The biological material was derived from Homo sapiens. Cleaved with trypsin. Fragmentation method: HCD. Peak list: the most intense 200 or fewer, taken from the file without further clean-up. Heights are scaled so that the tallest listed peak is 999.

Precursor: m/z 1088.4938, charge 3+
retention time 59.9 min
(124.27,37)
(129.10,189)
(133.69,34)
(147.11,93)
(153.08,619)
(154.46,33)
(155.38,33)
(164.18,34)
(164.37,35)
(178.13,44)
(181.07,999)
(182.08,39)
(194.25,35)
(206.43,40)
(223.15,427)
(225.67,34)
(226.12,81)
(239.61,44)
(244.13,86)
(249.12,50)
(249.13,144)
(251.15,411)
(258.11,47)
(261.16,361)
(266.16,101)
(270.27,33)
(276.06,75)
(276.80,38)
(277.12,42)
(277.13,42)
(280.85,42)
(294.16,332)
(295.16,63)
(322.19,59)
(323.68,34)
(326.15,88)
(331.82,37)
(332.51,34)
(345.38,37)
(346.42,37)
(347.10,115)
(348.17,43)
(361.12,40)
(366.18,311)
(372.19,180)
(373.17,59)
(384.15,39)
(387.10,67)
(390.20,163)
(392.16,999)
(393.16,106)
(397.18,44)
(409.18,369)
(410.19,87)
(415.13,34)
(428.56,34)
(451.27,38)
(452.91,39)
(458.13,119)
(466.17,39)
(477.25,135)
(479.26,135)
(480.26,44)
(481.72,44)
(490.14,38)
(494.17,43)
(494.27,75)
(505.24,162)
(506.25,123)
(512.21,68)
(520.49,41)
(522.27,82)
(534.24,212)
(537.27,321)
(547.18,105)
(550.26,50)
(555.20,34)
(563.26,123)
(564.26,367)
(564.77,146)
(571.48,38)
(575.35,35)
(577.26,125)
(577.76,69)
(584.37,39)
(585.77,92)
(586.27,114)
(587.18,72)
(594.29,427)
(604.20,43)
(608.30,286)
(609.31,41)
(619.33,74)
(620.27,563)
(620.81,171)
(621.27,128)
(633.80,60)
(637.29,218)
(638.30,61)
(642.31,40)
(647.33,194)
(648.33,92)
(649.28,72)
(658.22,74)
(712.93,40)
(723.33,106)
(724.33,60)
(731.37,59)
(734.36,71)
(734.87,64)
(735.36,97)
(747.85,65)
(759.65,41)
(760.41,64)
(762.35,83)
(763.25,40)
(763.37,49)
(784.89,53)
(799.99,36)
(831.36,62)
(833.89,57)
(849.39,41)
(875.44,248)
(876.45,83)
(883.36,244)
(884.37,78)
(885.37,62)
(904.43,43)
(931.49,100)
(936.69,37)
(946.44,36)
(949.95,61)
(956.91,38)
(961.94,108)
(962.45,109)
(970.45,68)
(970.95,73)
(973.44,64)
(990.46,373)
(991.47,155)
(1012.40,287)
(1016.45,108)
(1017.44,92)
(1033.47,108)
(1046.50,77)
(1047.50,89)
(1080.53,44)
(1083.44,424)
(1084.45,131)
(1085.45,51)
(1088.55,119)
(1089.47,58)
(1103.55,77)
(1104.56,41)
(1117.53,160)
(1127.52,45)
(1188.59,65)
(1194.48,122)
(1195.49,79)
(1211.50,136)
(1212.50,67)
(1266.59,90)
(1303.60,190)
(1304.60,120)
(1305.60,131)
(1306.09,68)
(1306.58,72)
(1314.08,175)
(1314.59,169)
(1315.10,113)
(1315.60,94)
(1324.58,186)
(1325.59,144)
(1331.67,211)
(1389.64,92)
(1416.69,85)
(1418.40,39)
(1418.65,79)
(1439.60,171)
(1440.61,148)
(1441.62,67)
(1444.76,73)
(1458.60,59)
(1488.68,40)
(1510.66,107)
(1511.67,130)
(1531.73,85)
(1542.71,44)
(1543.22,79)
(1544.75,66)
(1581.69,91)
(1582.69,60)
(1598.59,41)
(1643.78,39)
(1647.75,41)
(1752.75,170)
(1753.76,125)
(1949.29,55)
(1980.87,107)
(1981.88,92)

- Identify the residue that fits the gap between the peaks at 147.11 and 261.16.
  Peak-to-peak difference 114.05; matches asparagine (N), residue mass 114.04.

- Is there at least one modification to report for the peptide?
  Yes, list carbamylation on the N-terminus and carbamidomethylation on C23.

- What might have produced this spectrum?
  [+43.0058]-HIDIDPNNAHILDGNAADLQAEC[+57.0215]DAFENK
Confidence: 99%
Not ruled out: none found

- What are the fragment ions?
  {"181.07": "b1", "153.08": "a1", "223.15": "internal HI-CO", "1083.44": "y9", "251.15": "internal HI", "409.18": "b3", "261.16": "y2", "294.16": "b2", "537.27": "y4", "1012.40": "y8", "608.30": "y5", "883.36": "y7", "637.29": "b5", "534.24": "internal PNNAH", "647.33": "internal PNNAHI", "129.10": "y1-H2O", "1324.58": "y11", "372.19": "y3-H2O", "1314.08": "y24(2+)", "1439.60": "y12", "1752.75": "y16", "1314.59": "y24(2+)+i", "390.20": "y3", "1117.53": "b21-H2O(2+)", "1440.61": "y12+i", "1325.59": "y11+i", "1211.50": "y10", "479.26": "internal HILD", "1305.60": "y24-NH3(2+)", "1084.45": "y9+i", "1511.67": "y13+i", "1753.76": "y16+i", "577.26": "b10-NH3(2+)", "1194.48": "y10-NH3", "347.10": "internal C[+57.0215]DA", "586.27": "b10(2+)+i", "961.94": "b18-NH3(2+)", "1033.47": "b9", "1016.45": "b9-NH3", "1980.87": "y18", "1510.66": "y13", "723.33": "y6", "266.16": "a2", "147.11": "y1", "585.77": "b10(2+)", "1981.88": "y18+i", "648.33": "internal PNNAHI+i", "1017.44": "b9-NH3+i", "1581.69": "y14", "1266.59": "b11-NH3", "326.15": "internal PNN", "410.19": "b3+i", "244.13": "y2-NH3", "522.27": "b4", "1195.49": "y10-NH3+i", "884.37": "y7+i", "494.27": "a4", "276.06": "internal C[+57.0215]D", "970.95": "b18(2+)+i", "734.36": "b6", "577.76": "b10-NH3(2+)+i", "970.45": "b18(2+)", "1212.50": "y10+i", "1441.62": "y12+2i", "747.85": "b13-NH3(2+)", "295.16": "b2+i", "885.37": "y7+2i", "831.36": "b7-NH3", "638.30": "b5+i", "633.80": "b11-NH3(2+)", "724.33": "y6+i", "1582.69": "y14+i", "373.17": "y3-NH3", "322.19": "internal AHI", "784.89": "b14(2+)", "1085.45": "y9+2i", "249.12": "internal FE-CO", "258.11": "internal AAD", "480.26": "internal HILD+i", "397.18": "internal PNNA", "481.72": "b8(2+)", "904.43": "b17-NH3(2+)", "494.17": "internal C[+57.0215]DAF", "277.12": "internal FE", "609.31": "y5+i", "642.31": "b11(2+)", "361.12": "internal AEC[+57.0215]", "182.08": "b1+i"}

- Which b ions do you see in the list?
  b1, b2, b3, b4, b5, b6, b8, b9, b10, b11, b14 and b18.